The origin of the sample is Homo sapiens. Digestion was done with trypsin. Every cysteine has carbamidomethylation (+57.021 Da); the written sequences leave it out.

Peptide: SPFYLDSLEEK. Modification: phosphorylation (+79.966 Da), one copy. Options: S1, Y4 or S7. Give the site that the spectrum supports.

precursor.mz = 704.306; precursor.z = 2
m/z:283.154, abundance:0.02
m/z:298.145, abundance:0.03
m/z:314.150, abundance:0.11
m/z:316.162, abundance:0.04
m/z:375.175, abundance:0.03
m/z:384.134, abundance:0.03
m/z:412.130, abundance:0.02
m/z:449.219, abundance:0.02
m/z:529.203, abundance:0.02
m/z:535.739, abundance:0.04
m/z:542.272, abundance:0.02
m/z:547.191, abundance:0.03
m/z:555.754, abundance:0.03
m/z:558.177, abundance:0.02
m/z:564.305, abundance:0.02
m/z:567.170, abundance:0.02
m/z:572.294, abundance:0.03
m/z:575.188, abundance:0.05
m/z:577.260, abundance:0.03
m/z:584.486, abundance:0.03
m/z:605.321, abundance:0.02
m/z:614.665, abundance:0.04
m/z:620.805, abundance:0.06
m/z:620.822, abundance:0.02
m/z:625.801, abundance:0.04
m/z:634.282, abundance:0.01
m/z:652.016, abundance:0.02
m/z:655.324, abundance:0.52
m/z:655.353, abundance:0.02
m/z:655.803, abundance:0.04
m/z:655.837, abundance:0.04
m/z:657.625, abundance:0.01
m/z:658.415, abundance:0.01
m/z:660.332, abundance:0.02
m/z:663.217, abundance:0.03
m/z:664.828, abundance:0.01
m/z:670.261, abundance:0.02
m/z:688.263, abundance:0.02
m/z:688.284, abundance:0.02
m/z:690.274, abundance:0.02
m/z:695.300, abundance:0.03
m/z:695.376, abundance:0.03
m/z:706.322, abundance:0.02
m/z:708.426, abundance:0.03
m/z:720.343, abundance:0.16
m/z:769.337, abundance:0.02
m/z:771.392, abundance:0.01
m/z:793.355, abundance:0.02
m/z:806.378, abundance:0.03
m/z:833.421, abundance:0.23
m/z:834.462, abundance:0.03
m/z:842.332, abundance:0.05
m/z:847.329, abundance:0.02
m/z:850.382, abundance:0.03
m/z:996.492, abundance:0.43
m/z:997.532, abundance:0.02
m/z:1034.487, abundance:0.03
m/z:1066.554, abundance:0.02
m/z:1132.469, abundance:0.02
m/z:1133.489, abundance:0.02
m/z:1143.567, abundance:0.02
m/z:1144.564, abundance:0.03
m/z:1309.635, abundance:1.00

The observation of y9(2+) at 572.294, y10(2+) at 620.805 and y8 at 996.492 is consistent with S1 and inconsistent with Y4. The signal assigned to y6 at 720.343, y7 at 833.421 and y8 at 996.492 is compatible with S1 and not with S7. The modification is located at S1, i.e. S(+79.97)PFYLDSLEEK.

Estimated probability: 0.99
Peak labels: 314.150 is b3-H3PO4, 384.134 is a3, 412.130 is b3, 572.294 is y9(2+), 575.188 is b4, 605.321 is y5, 620.805 is y10(2+), 655.324 is prec-H3PO4(2+), 670.261 is b5-H2O, 688.284 is b5, 695.300 is prec-H2O(2+), 720.343 is y6, 833.421 is y7, 996.492 is y8, 1034.487 is b9-H3PO4, 1132.469 is b9, 1143.567 is y9